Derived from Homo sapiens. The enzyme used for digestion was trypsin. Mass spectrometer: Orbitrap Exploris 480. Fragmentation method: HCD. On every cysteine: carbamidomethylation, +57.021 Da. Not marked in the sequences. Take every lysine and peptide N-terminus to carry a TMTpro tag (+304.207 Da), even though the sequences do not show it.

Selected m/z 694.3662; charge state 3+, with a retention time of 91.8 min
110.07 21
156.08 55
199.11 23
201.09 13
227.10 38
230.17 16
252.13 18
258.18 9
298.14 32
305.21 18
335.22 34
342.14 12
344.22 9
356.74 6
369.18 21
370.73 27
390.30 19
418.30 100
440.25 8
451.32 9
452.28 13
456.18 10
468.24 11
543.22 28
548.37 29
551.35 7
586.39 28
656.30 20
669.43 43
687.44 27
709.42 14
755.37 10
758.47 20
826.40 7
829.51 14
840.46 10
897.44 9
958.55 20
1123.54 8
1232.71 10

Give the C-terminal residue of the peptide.
H, that is, histidine.

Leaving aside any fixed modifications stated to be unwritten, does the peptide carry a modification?
Nope.

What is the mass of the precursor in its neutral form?
The neutral mass is 2080.077 Da, from (m/z − 1.00728) × 3.

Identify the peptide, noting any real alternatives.
1. LPATAAEPEAAVISNGEH, 0.99

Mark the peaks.
418.30: b_1, 156.08: y_1, 669.43: b_4-H2O, 227.10: int EP, 298.14: int AEP, 586.39: b_3, 543.22: y_5, 687.44: b_4, 199.11: int EP-CO, 110.07: imm. H, 369.18: int AAEP, 758.47: b_5, 958.55: b_7, 656.30: y_6, 390.30: a_1, 305.21: intact tag, 829.51: b_6, 201.09: int AE, 342.14: y_3, 468.24: int PEAAV, 456.18: y_4, 755.37: y_7, 897.44: y_9, 1123.54: y_11, 826.40: y_8

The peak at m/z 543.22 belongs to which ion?
m/z 543.22, ion y_5, the last 5 residues (SNGEH), charge 1+.

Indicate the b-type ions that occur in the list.
b1, b3, b4, b5, b6 and b7.